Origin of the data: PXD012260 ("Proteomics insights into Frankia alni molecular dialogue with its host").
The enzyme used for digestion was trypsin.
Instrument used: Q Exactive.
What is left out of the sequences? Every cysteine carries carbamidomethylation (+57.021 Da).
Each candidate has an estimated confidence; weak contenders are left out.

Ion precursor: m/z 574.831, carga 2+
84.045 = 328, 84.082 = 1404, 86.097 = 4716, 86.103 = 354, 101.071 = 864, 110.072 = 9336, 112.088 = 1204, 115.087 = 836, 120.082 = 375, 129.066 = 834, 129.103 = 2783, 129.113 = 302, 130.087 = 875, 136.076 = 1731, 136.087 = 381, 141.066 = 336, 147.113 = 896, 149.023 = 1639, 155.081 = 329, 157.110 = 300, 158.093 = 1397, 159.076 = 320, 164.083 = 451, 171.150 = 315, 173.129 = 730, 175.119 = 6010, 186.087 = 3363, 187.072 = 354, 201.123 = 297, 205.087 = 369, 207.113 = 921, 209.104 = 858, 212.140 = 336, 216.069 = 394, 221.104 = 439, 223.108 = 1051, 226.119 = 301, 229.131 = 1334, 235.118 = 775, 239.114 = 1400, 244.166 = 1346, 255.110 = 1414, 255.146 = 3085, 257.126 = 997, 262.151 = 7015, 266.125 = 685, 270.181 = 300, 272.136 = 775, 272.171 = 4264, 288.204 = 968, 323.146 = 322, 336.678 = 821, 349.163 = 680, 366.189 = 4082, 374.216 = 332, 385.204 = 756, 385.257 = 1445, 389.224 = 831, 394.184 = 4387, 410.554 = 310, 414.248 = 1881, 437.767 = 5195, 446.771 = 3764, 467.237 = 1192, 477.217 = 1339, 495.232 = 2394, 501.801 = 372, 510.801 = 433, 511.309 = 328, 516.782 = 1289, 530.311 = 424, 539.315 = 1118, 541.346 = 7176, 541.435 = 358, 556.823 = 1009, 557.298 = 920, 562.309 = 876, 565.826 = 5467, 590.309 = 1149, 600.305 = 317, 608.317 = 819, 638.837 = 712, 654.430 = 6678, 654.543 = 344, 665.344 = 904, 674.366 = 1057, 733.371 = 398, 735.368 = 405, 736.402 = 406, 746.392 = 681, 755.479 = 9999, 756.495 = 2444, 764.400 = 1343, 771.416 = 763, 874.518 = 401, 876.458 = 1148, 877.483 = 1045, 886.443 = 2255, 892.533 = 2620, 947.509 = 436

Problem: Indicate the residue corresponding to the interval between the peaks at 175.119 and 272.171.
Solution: The separation is 97.052, consistent with proline (P) at residue mass 97.053.

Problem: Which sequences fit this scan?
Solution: AGGAHTIGVIPR
How sure: high

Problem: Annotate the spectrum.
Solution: {"immonium L/I": 86.097, "a2": 101.071, "immonium H": 110.072, "immonium R-17": 112.088, "b2": 129.066, "immonium R": 129.113, "y1-18": 157.110, "a3": 158.093, "y1": 175.119, "b3": 186.087, "int(AH)": 209.104, "a4": 229.131, "b4-18": 239.114, "y2-17": 255.146, "b4": 257.126, "int(GAH)": 266.125, "int(IGV)": 270.181, "y2": 272.171, "int(GGAH)": 323.146, "a5": 366.189, "y3": 385.257, "b5": 394.184, "y8-18(2+)": 437.767, "y8(2+)": 446.771, "a6": 467.237, "b6-18": 477.217, "b6": 495.232, "y10-18(2+)": 501.801, "y10(2+)": 510.801, "y11-18(2+)": 530.311, "y11(2+)": 539.315, "y5": 541.346, "precursor-18(2+)": 565.826, "b7-18": 590.309, "b7": 608.317, "y6": 654.430, "b8": 665.344, "b9-18": 746.392, "y7": 755.479, "b9": 764.400, "y8-18": 874.518, "b10": 877.483, "y8": 892.533}

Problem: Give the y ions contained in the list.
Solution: y1, y2, y3, y5, y6, y7, y8, y10 and y11.

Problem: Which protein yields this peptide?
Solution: Cytokinin riboside 5'-monophosphate phosphoribohydrolase (FRAAL6099, Q0RCV1), residues 54 to 65.

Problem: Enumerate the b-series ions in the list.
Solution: b2, b3, b4, b5, b6, b7, b8, b9 and b10.